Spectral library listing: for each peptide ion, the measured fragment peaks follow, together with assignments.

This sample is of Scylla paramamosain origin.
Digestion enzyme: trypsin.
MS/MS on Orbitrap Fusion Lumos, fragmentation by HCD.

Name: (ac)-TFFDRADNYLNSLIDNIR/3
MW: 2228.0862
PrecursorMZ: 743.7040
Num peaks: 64
109.065 24
110.071 32
111.044 8
111.080 11
113.060 11
115.075 12
116.071 10 a1
119.049 7
120.081 94 immonium F
121.101 10
122.096 7
123.081 42
125.060 11
125.096 7
129.102 21
135.080 13
136.076 100 immonium Y
137.060 8
137.096 14
138.091 12
139.075 17
149.096 8
151.075 13
152.070 8
153.091 15
158.092 15 y1-NH3
165.091 11
169.086 18
173.128 11 int(SL-CO)
175.119 55 y1
177.091 8
178.300 49
178.307 62
181.086 10
200.139 11 int(LN-CO)
201.123 11 int(SL)
202.082 16 int(NS)
205.086 7
211.107 8
228.134 10 int(LN)
229.118 8 int(ID)
230.077 10 int(DN)
267.149 8
271.176 9 y2-NH3
273.123 24 b2-H2O
315.166 13 int(LNS)
343.160 8 int(IDN)
385.219 7 y3-NH3
402.177 7
402.246 40 y3
517.274 17 y4
549.245 10
572.242 9
592.285 8
630.357 40 y5
823.409 10
830.474 19 y7
866.378 9
895.393 53 b7
944.512 22 y8
981.444 11 a8
1009.437 47 b8
1144.504 49 a9
1172.500 10 b9
Posterior probability: 99%

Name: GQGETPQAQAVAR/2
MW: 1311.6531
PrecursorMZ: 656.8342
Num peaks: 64
101.071 9 immonium Q
102.055 8 immonium E
110.071 16
112.087 4 immonium R-NH3
115.087 8
127.087 21
129.066 13
129.102 12
136.076 9
141.066 10
152.034 9
155.082 5
158.092 9 a2
159.076 6 int(GE-CO)
169.061 25 b2-NH3
171.113 5 int(AV)
172.108 13 int(QA-CO)
175.119 40 y1
178.303 11
186.087 28 b2
187.071 10 int(GE)
198.088 4
198.124 6 int(PQ-CO)
199.108 6 int(TP)
200.103 9 int(QA)
213.087 6 int(ET-H2O)
226.082 8 b3-NH3
226.119 28 int(PQ)
227.103 6
229.130 9 y2-NH3
231.097 5 int(ET)
243.109 11 b3
246.156 11 y2
252.098 5
270.109 7 int(GET-H2O)
271.140 9 int(AQA)
283.140 8
288.119 6 int(GET)
292.093 6
297.156 14 int(PQA)
298.104 6
309.120 9
311.135 5
314.182 5
327.130 5
345.224 6 y3
370.208 5 int(AQAV)
416.262 15 y4
425.214 12 int(PQAQ)
438.162 4
496.251 12 int(PQAQA)
527.294 4 y5-NH3
544.320 13 y5
615.357 30 y6
726.389 10 y7-NH3
743.416 20 y7
787.396 5
823.442 6 y8-NH3
840.468 100 y8
897.489 13
941.517 18 y9
1013.490 18
1070.560 6 y10
1127.580 26 y11
Posterior probability: 99%

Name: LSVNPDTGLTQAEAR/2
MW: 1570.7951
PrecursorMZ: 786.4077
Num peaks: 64
101.071 17 immonium Q
102.055 13 immonium E
110.071 85
112.087 20 immonium R-NH3
115.087 15
116.070 14
120.081 34
127.087 20
129.102 51
136.076 49
141.102 13
147.113 11
155.081 15
155.118 15
157.133 14
158.093 26 y1-NH3
159.113 46 int(SV-CO)
167.081 14
169.097 18 int(SV-H2O)
171.076 14
171.113 14 int(GL)
173.056 12
173.129 44 a2
175.119 100 y1
178.301 62
178.308 15
183.113 37 b2-H2O
185.092 24 int(PD-CO)
185.128 13
186.123 13 int(VN-CO)
187.108 31 int(SV)
195.076 19
197.128 14
199.071 12
199.180 13
201.123 47 b2
211.119 12
212.103 34 int(NP)
213.087 41 int(PD)
214.118 13 int(VN)
229.130 19 y2-NH3
230.114 29 int(TQ)
239.114 15
246.156 73 y2
252.134 11
254.150 16 int(TGL-H2O)
272.161 15 int(TGL)
282.181 22 b3-H2O
293.077 11
296.125 18 int(PDT-H2O)
301.151 17 int(SVN)
314.135 17 int(PDT)
375.199 12 y3
446.235 20 y4
456.245 23
557.267 12 y5-NH3
574.293 24 y5
675.342 50 y6
788.426 20 y7
845.447 53 y8
902.468 16
946.495 89 y9
1061.522 38 y10
1158.576 62 y11
Posterior probability: 99%

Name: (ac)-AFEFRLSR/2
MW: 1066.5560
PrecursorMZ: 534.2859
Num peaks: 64
102.055 4 immonium E
109.065 3
110.071 14
111.080 2
112.087 7 immonium R-NH3
113.060 2
113.071 2
114.055 4 b1
115.087 5
116.071 2
120.081 100 immonium F
123.081 7
127.075 2
127.087 4
129.102 8
136.076 4
139.075 2
158.092 6 y1-NH3
169.086 4
175.119 23 y1
178.300 4
178.307 6
191.118 3
201.123 3 int(LS)
225.171 2
231.113 4
245.125 3 y2-NH3
249.123 9 int(FE-CO)
255.145 2
259.108 2 int(FE-H2O)
261.123 8 b2
262.151 5 y2
272.173 2
277.118 8 int(FE)
279.120 4
287.150 7
291.121 2
293.137 2
339.706 4 y5(2+)
340.208 5
358.209 3 y3-NH3
375.235 7 y3
390.165 3 b3
398.183 4
416.194 2
514.308 3 y4-NH3
515.313 3
523.308 2
575.352 2
618.374 2
619.375 3
661.377 7 y5-NH3
662.381 11
676.400 2
677.406 2
694.336 3
748.419 5
773.413 4
790.421 6 y6-NH3
791.424 12
842.509 14
866.461 3
912.463 4
938.492 5
Posterior probability: 99%

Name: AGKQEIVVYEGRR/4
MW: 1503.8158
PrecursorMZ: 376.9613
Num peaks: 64
101.071 10 a2
102.055 13 immonium E
110.071 26
112.087 18 immonium R-NH3
115.087 13
116.071 10
120.081 9 b3-H2O(2+)
129.066 12 b2
129.102 100
136.076 84 immonium Y
157.108 7 y1-H2O
158.092 19 y1-NH3
171.149 28 int(VV-CO)
172.108 8
175.119 87 y1
178.301 6
186.124 24 int(GK)
194.624 16 y3(2+)
195.113 14
197.103 10
197.128 11
199.144 8 int(VV)
205.097 22
212.103 7
215.139 11
222.124 18
230.113 8 int(QE-CO)
232.140 17
235.144 17 int(VY-CO)
240.098 11 int(QE-H2O)
241.082 9
257.161 13 b3
258.109 19 int(QE)
262.151 10
263.139 6 int(VY)
264.955 12
265.119 13 int(YE-CO)
293.113 9 int(YE)
314.182 6 int(GKQ)
328.209 8
340.677 24 y5(2+)
343.173 6 int(EGR)
361.183 8
367.210 9 b4-H2O
368.193 13 b4-NH3
371.215 23 y3-NH3
385.220 16 b4
388.242 8 y3
390.211 23 y6(2+)
426.211 8
439.746 12 y7(2+)
457.252 7
497.234 6 b5-NH3
500.257 23 y4-NH3
506.235 8 int(YEGR)
514.262 16 b5
517.284 10 y4
524.246 20
620.315 11
623.314 12
638.325 6
663.320 35 y5-NH3
680.347 14 y5
762.389 12 y6-NH3
Posterior probability: 99%